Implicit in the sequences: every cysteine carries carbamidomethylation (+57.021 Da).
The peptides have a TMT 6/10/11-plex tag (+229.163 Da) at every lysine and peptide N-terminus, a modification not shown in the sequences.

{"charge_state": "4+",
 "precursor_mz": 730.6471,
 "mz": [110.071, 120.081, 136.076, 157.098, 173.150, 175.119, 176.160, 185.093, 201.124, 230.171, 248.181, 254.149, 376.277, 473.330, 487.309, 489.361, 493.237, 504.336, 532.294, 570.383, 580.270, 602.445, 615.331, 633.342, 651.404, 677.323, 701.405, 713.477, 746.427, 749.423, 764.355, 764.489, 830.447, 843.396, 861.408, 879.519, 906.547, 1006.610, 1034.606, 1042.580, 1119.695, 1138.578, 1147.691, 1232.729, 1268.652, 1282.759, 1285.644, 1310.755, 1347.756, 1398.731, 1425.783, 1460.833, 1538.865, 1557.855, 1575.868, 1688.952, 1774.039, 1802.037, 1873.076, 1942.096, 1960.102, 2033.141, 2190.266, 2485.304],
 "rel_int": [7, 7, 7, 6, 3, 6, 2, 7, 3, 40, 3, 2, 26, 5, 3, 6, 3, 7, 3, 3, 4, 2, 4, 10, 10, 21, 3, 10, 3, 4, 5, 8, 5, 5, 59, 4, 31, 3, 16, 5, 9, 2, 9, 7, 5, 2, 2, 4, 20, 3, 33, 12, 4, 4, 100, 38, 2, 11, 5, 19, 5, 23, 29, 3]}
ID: TSNTLEKDLDLLASVPSPSSSGSR
Certainty: very strong, 99%
Lower-ranked matches: n/a
Bonds covered: 17 of 23
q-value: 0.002
Protein match: Stromal membrane-associated protein 2 (SMAP2, Q8WU79)
Protein positions: 203-226
Protein's organism: Homo sapiens
Labelled peaks:
int. PS-28: 157.098
y1: 175.119
int. PS: 185.093
whole tag: 230.171
int. EK: 487.309
y5: 493.237
b3: 532.294
y6: 580.270
b4-18: 615.331
b4: 633.342
y7: 677.323
int. KDLD: 701.405
b5: 746.427
y8: 764.355
y9-18: 843.396
y9: 861.408
b7: 1232.729
b8: 1347.756
b9: 1460.833
b10-18: 1557.855
b10: 1575.868
b11: 1688.952
a12: 1774.039
b12: 1802.037
b13: 1873.076
b14-18: 1942.096
b14: 1960.102
y22-17: 2485.304

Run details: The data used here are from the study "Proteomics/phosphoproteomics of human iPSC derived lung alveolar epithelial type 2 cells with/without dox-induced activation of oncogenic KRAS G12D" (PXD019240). The sample analysed here came from Homo sapiens. Sample details: strain: iPSC line with NKX2-1 GFP and SFTPC tdTomato reporters; material: iPSC-derived alveolar epithelial type 2 cells; genotype: doxycycline-inducible KRAS G12D in AAVS1; extract: whole proteome; tmt mix: doxycycline vs vehicle. Proteolysis: trypsin. These spectra were measured on Q Exactive HF-X. Where isotope peaks gave a fragment's charge, it was converted to its singly charged m/z.